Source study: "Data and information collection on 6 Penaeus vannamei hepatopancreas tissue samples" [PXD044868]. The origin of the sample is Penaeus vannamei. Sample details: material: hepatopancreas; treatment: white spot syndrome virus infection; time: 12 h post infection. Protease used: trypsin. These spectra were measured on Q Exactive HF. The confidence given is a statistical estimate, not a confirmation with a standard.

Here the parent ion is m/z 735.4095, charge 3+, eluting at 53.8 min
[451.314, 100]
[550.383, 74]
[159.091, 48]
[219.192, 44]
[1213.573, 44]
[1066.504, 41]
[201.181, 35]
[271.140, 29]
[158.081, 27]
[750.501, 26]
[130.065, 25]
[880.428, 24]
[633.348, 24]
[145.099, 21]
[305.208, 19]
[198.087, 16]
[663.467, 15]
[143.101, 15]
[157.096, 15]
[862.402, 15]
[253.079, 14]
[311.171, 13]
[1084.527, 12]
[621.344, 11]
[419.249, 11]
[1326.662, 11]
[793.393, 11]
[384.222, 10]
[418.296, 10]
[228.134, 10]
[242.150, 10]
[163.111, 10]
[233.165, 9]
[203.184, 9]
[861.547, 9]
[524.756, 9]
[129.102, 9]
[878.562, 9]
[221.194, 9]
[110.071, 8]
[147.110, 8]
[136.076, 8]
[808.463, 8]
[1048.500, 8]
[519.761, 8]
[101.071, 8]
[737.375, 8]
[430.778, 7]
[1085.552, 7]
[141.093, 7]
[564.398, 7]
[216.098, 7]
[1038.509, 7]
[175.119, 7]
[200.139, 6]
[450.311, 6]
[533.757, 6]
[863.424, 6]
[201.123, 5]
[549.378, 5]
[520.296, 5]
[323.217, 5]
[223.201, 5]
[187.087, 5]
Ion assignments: y1 +K[iTRAQ8plex] at 451.314 | y2 +V at 550.383 | y3 +L at 663.467 | y4 +S at 750.501 | y5 +Q at 878.562 | b1 +[iTRAQ8plex]-N at 419.249 | b2 +T at 520.296 | b3 +T at 621.344 | b5 +N[Deamidated]G at 793.393 | b6 +S at 880.428 | b7 +W at 1066.504 | b8 +F at 1213.573 | b9 +I at 1326.662 | y5-H2O++ at 430.778 | b6-H2O at 862.402 | b7-H2O at 1048.500 | a7 at 1038.509 | internal QS-H2O at 198.087 | internal SL at 201.123 | internal QS at 216.098 | internal IQ at 242.150 | Q immonium at 101.071 | W immonium at 159.091 | cleaved tag at 305.208
Putative IDs:
* [iTRAQ8plex]-NTTN[Deamidated]GSWFIQSLVK[iTRAQ8plex] (98%)
Chemical formula: C86[13C]14H158N24[15N]2O29
Monoisotopic mass: 2203.2098 Da
Precursor error: -1.4 ppm
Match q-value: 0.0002
Measured neutral mass: 2203.207 Da